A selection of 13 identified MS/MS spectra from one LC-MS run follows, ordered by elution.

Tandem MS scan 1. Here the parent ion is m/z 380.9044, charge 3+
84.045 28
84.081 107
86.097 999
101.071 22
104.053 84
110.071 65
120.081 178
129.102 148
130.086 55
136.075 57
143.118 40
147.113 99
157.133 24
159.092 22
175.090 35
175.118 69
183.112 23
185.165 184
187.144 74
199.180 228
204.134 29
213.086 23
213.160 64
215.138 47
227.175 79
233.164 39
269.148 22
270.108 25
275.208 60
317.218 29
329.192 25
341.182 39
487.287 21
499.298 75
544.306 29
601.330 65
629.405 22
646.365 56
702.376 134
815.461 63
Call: VLILTGGPDKK (very strong)
Explained intensity: 73%
Order not shown by the fragments: V1-L2, P8-D9
Fragment matches: 147.113 is y1 | 275.208 is y2 | 487.287 is y4 | 544.306 is y5 | 601.330 is y6 | 702.376 is y7 | 815.461 is y8 | 213.160 is b2 | 129.102 is y1-H2O | 130.086 is y1-NH3 | 185.165 is a2 | 187.144 is int(LT-CO) | 199.180 is int(LI-CO) | 213.086 is int(PD) | 215.138 is int(LT) | 227.175 is int(LI) | 270.108 is int(GPD) | 341.182 is int(PDK) | 84.081 is imm. K-NH3 | 86.097 is imm. L/I

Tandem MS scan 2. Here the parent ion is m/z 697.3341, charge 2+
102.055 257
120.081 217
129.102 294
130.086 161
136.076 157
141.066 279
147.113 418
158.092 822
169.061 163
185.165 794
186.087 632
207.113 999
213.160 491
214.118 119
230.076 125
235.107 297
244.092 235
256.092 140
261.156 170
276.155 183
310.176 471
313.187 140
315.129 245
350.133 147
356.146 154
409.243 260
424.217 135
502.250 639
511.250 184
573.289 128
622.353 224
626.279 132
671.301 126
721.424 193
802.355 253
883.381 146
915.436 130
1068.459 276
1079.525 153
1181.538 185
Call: NAENDEVNVVYK (very strong)
Explained intensity: 41%
Order not shown by the fragments: N1-A2, N4-E6, N8-V9
Fragment matches: 147.113 is y1 | 310.176 is y2 | 409.243 is y3 | 622.353 is y5 | 721.424 is y6 | 1079.525 is y9 | 186.087 is b2 | 315.129 is b3 | 129.102 is y1-H2O | 130.086 is y1-NH3 | 169.061 is b2-NH3 | 158.092 is a2 | 313.187 is int(VNV) | 102.055 is imm. E | 136.076 is imm. Y

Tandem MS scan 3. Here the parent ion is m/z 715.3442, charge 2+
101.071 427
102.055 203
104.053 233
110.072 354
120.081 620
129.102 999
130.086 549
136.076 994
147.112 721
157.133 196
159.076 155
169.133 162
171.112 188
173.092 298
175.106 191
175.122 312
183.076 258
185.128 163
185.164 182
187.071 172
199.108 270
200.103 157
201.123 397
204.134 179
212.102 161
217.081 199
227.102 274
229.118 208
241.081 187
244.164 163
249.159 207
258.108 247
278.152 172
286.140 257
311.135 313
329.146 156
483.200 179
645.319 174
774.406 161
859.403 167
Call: EAQELVDHMVMK (strong)
Explained intensity: 43%
Order not shown by the fragments: E1-Q3, E4-D7, H8-V10
Fragment matches: 147.112 is y1 | 278.152 is y2 | 645.319 is y5 | 329.146 is b3 | 129.102 is y1-H2O | 130.086 is y1-NH3 | 183.076 is b2-H2O | 311.135 is b3-H2O | 102.055 is a1 | 173.092 is a2 | 483.200 is int(VDHM) | 101.071 is imm. Q | 104.053 is imm. M | 110.072 is imm. H

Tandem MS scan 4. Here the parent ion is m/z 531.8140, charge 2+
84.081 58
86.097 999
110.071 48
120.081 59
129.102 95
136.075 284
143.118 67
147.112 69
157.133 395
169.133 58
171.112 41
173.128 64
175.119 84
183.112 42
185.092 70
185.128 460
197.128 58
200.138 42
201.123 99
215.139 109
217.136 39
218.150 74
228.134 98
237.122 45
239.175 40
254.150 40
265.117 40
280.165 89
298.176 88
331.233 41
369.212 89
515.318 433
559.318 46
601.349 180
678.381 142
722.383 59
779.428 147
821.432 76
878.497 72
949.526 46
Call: LAVTYPSIAK (very strong)
Explained intensity: 78%
Order not shown by the fragments: P6-S7
Fragment matches: 147.112 is y1 | 218.150 is y2 | 331.233 is y3 | 515.318 is y5 | 678.381 is y6 | 779.428 is y7 | 878.497 is y8 | 949.526 is y9 | 185.128 is b2 | 129.102 is y1-H2O | 200.138 is y2-H2O | 201.123 is y2-NH3 | 157.133 is a2 | 143.118 is int(AV-CO) | 171.112 is int(AV) | 185.092 is int(PS) | 237.122 is int(TY-CO) | 265.117 is int(TY) | 280.165 is int(PSI-H2O) | 298.176 is int(PSI) | 369.212 is int(PSIA) | 84.081 is imm. K-NH3 | 86.097 is imm. L/I | 136.075 is imm. Y

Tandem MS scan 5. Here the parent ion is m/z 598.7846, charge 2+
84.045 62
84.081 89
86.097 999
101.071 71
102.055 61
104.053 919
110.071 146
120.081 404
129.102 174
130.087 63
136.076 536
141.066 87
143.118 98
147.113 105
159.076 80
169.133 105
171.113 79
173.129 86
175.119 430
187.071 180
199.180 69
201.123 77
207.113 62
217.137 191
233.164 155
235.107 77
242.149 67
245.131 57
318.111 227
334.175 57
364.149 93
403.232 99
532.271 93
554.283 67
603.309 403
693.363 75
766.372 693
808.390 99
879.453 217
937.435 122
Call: ADMLYAEIDR (very strong)
Explained intensity: 70%
Order not shown by the fragments: A1-D2, I8-D9
Fragment matches: 175.119 is y1 | 403.232 is y3 | 532.271 is y4 | 603.309 is y5 | 766.372 is y6 | 879.453 is y7 | 187.071 is b2 | 318.111 is b3 | 159.076 is a2 | 207.113 is int(YA-CO) | 217.137 is int(ML-CO) | 235.107 is int(YA) | 245.131 is int(ML) | 364.149 is int(YAE) | 84.045 is imm. E-H2O | 86.097 is imm. L/I | 102.055 is imm. E | 104.053 is imm. M | 136.076 is imm. Y

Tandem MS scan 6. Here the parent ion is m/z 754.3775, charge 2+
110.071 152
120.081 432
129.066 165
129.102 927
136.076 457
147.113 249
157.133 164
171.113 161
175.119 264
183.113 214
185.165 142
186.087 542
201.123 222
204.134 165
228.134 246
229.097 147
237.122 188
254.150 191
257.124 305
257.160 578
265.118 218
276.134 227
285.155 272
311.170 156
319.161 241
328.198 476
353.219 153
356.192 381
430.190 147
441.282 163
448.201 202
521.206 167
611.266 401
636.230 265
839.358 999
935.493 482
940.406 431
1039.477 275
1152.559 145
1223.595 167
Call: GAGVAIVTPMYEDGK (very strong)
Explained intensity: 72%
Order not shown by the fragments: G1-A2, P9-M10
Fragment matches: 147.113 is y1 | 204.134 is y2 | 319.161 is y3 | 448.201 is y4 | 611.266 is y5 | 839.358 is y7 | 940.406 is y8 | 1039.477 is y9 | 1152.559 is y10 | 1223.595 is y11 | 129.066 is b2 | 186.087 is b3 | 285.155 is b4 | 356.192 is b5 | 129.102 is y1-H2O | 430.190 is y4-H2O | 257.160 is a4 | 328.198 is a5 | 171.113 is int(VA) | 183.113 is int(VT-H2O) | 201.123 is int(VT) | 228.134 is int(AGV) | 521.206 is int(PMYE) | 636.230 is int(PMYED) | 136.076 is imm. Y

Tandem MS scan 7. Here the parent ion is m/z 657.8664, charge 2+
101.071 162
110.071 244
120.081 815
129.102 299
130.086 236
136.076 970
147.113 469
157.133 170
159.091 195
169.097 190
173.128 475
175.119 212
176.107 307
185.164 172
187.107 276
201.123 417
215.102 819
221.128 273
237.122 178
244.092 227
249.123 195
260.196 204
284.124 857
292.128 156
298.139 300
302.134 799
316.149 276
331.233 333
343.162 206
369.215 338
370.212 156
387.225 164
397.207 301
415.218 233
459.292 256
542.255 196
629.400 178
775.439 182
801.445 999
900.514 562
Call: VDSLVGDAVQAIK (very strong)
Explained intensity: 65%
Order not shown by the fragments: V1-D2, G6-D7, A8-V9
Fragment matches: 147.113 is y1 | 260.196 is y2 | 331.233 is y3 | 459.292 is y4 | 629.400 is y6 | 801.445 is y8 | 900.514 is y9 | 215.102 is b2 | 302.134 is b3 | 415.218 is b4 | 129.102 is y1-H2O | 130.086 is y1-NH3 | 284.124 is b3-H2O | 397.207 is b4-H2O | 187.107 is a2 | 387.225 is a4 | 173.128 is int(SL-CO) | 201.123 is int(SL) | 244.092 is int(GDA) | 298.139 is int(DSL-H2O) | 316.149 is int(DSL) | 343.162 is int(VGDA) | 101.071 is imm. Q

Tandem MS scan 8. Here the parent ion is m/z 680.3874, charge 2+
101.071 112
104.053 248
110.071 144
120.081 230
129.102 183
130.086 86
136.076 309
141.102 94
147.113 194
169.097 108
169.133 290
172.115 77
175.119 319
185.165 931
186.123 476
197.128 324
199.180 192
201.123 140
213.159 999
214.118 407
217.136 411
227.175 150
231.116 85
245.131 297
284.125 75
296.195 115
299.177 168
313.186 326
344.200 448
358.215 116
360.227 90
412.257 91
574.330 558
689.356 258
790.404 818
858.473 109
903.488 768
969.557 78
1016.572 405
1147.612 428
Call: LVMLLTDSQAIR (very strong)
Explained intensity: 68%
Order not shown by the fragments: L1-V2, S8-I11
Fragment matches: 175.119 is y1 | 574.330 is y5 | 689.356 is y6 | 790.404 is y7 | 903.488 is y8 | 1016.572 is y9 | 1147.612 is y10 | 213.159 is b2 | 344.200 is b3 | 185.165 is a2 | 199.180 is int(LL-CO) | 217.136 is int(ML-CO) | 227.175 is int(LL) | 231.116 is int(VM) | 245.131 is int(ML) | 313.186 is int(QAI) | 358.215 is int(MLL) | 101.071 is imm. Q | 104.053 is imm. M

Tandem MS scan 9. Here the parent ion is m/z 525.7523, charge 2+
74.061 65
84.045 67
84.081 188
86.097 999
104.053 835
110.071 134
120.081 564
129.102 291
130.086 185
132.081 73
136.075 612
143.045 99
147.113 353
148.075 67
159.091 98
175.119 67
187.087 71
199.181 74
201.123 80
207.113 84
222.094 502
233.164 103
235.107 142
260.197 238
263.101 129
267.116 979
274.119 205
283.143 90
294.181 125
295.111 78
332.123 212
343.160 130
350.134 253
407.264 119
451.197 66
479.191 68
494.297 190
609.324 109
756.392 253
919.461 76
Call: MYFDSFLK (very strong)
Explained intensity: 76%
Order not shown by the fragments: none
Fragment matches: 147.113 is y1 | 260.197 is y2 | 407.264 is y3 | 494.297 is y4 | 609.324 is y5 | 756.392 is y6 | 919.461 is y7 | 295.111 is b2 | 129.102 is y1-H2O | 130.086 is y1-NH3 | 267.116 is a2 | 207.113 is int(SF-CO) | 235.107 is int(SF) | 263.101 is int(FD) | 332.123 is int(FDS-H2O) | 350.134 is int(FDS) | 84.081 is imm. K-NH3 | 86.097 is imm. L/I | 104.053 is imm. M | 120.081 is imm. F | 136.075 is imm. Y

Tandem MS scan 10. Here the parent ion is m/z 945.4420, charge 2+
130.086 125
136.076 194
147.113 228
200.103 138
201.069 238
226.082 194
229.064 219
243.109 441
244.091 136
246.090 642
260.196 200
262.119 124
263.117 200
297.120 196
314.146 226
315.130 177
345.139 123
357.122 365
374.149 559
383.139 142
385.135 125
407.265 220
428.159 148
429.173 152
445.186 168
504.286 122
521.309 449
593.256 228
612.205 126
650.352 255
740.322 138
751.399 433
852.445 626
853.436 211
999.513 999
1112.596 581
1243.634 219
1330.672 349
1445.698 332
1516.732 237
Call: MNQADSMIFTTENFLK (very strong)
Explained intensity: 84%
Order not shown by the fragments: M1-N2
Fragment matches: 147.113 is y1 | 260.196 is y2 | 407.265 is y3 | 521.309 is y4 | 650.352 is y5 | 751.399 is y6 | 852.445 is y7 | 999.513 is y8 | 1112.596 is y9 | 1243.634 is y10 | 1330.672 is y11 | 1445.698 is y12 | 1516.732 is y13 | 246.090 is b2 | 374.149 is b3 | 445.186 is b4 | 130.086 is y1-NH3 | 504.286 is y4-NH3 | 229.064 is b2-NH3 | 357.122 is b3-NH3 | 428.159 is b4-NH3 | 200.103 is int(QA) | 226.082 is int(EN-H2O) | 243.109 is int(NQ) | 244.091 is int(EN) | 262.119 is int(NF) | 314.146 is int(NQA) | 315.130 is int(QAD) | 345.139 is int(TEN) | 429.173 is int(NQAD)

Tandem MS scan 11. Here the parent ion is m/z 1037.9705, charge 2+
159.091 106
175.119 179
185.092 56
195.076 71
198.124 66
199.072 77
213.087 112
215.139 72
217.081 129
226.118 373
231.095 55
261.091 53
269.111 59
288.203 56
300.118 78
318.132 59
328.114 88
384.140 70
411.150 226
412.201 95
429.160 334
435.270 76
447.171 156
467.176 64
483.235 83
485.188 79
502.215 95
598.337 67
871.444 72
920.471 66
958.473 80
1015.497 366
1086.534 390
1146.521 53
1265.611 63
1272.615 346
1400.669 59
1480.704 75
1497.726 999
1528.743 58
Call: ETDTMPQWAGSSWYFLR (very strong)
Explained intensity: 78%
Order not shown by the fragments: E1-T2, D3-T4, S12-W13
Fragment matches: 175.119 is y1 | 288.203 is y2 | 435.270 is y3 | 598.337 is y4 | 871.444 is y6 | 958.473 is y7 | 1015.497 is y8 | 1086.534 is y9 | 1272.615 is y10 | 1400.669 is y11 | 1497.726 is y12 | 231.095 is b2 | 447.171 is b4 | 1480.704 is y12-NH3 | 213.087 is b2-H2O | 328.114 is b3-H2O | 429.160 is b4-H2O | 318.132 is a3 | 198.124 is int(PQ-CO) | 199.072 is int(TD-H2O) | 217.081 is int(TD) | 226.118 is int(PQ) | 483.235 is int(PQWA) | 159.091 is imm. W

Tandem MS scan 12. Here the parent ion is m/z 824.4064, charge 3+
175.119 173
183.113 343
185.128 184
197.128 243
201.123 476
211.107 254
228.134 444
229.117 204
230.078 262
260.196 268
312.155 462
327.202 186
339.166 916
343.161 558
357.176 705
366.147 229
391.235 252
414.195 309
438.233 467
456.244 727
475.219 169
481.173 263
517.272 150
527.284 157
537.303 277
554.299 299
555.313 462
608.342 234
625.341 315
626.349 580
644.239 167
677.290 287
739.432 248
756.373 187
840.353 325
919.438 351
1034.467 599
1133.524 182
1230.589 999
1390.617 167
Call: EVQVVAINDLC[Carbamidomethyl]PVDYMAYMLK (very strong)
Explained intensity: 91%
Order not shown by the fragments: E1-V2, N8-L10, L20-K21
Fragment matches: 260.196 is y2 | 391.235 is y3 | 554.299 is y4 | 625.341 is y5 | 756.373 is y6 | 919.438 is y7 | 1034.467 is y8 | 1133.524 is y9 | 1230.589 is y10 | 1390.617 is y11 | 229.117 is b2 | 357.176 is b3 | 456.244 is b4 | 555.313 is b5 | 626.349 is b6 | 739.432 is b7 | 211.107 is b2-H2O | 339.166 is b3-H2O | 438.233 is b4-H2O | 537.303 is b5-H2O | 608.342 is b6-H2O | 201.123 is a2 | 185.128 is int(AI) | 197.128 is int(PV) | 228.134 is int(VQ) | 230.078 is int(ND) | 312.155 is int(PVD) | 327.202 is int(VQV) | 343.161 is int(IND) | 366.147 is int(YMA) | 414.195 is int(AIND) | 475.219 is int(PVDY) | 481.173 is int(DYMA) | 677.290 is int(PVDYMA)

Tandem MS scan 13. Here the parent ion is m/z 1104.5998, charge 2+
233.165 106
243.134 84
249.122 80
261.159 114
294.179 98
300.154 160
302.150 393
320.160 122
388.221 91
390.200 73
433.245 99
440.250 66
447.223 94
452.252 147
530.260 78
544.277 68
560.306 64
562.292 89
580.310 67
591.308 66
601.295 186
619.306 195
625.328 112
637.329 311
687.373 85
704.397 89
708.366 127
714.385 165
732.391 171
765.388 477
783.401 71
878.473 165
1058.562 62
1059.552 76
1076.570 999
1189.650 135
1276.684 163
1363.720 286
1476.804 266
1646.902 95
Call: ATFLEGIISSLPTLGAGQSAFK (very strong)
Explained intensity: 92%
Order not shown by the fragments: A1-F3, P12-T13, S19-A20, F21-K22
Fragment matches: 294.179 is y2 | 452.252 is y4 | 580.310 is y5 | 637.329 is y6 | 708.366 is y7 | 765.388 is y8 | 878.473 is y9 | 1076.570 is y11 | 1189.650 is y12 | 1276.684 is y13 | 1363.720 is y14 | 1476.804 is y15 | 1646.902 is y17 | 320.160 is b3 | 433.245 is b4 | 562.292 is b5 | 619.306 is b6 | 732.391 is b7 | 1058.562 is y11-H2O | 1059.552 is y11-NH3 | 302.150 is b3-H2O | 544.277 is b5-H2O | 601.295 is b6-H2O | 714.385 is b7-H2O | 591.308 is a6 | 704.397 is a7 | 233.165 is int(FL-CO) | 243.134 is int(LE) | 249.122 is int(TF) | 261.159 is int(FL) | 300.154 is int(LEG) | 390.200 is int(FLE) | 440.250 is int(PTLGA) | 447.223 is int(FLEG)

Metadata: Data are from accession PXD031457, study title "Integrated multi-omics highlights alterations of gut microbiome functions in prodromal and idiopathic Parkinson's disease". Recorded for this sample: organism: human gut metagenome; material: feces. The peptides result from digestion with trypsin. Run on Q Exactive HF.